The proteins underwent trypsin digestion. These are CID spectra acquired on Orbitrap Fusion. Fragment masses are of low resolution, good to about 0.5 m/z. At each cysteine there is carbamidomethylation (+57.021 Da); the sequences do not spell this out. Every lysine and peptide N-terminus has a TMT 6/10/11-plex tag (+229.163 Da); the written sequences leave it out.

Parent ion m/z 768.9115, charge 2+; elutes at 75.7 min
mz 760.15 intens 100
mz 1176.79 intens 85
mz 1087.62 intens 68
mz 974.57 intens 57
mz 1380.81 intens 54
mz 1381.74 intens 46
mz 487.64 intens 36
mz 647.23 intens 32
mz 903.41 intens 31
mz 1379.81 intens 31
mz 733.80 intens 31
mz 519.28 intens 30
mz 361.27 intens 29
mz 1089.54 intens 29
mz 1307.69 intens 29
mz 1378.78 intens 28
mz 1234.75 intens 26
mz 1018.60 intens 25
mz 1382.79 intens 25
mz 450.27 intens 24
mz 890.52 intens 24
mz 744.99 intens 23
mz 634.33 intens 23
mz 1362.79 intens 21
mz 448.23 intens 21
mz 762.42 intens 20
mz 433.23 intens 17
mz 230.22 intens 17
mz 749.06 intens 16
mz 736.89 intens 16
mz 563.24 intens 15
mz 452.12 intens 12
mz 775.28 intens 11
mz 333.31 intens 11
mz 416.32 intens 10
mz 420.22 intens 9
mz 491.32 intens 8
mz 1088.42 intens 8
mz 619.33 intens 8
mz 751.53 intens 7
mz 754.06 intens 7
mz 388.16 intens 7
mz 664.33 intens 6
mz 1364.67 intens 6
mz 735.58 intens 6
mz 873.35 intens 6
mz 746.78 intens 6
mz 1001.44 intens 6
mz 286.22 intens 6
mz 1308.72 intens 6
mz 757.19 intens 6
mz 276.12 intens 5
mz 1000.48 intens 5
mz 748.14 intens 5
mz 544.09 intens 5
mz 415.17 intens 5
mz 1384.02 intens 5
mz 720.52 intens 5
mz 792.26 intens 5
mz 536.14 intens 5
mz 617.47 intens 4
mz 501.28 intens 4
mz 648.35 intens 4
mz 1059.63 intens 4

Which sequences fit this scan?
  MSAQQQAIFQR - firm

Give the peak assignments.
{"y2-NH3": 286.22, "a1": 333.31, "b1": 361.27, "a2": 420.22, "y3-NH3": 433.23, "b2": 448.23, "y3": 450.27, "a3": 491.32, "b3-H2O": 501.28, "b3": 519.28, "y4": 563.24, "y5-NH3": 617.47, "a4": 619.33, "y5": 634.33, "b4": 647.23, "b4 isotope": 648.35, "prec-H2O++": 760.15, "y6": 762.42, "y7": 890.52, "b6": 903.41, "b7": 974.57, "y8-H2O": 1000.48, "y8": 1018.60, "a8": 1059.63, "b8": 1087.62, "b8 isotope": 1088.42, "y9": 1089.54, "y10": 1176.79, "b9": 1234.75, "b10": 1362.79}

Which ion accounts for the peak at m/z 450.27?
m/z: 450.27 | Ion: y3 | Description: the last 3 residues (FQR), charge 1+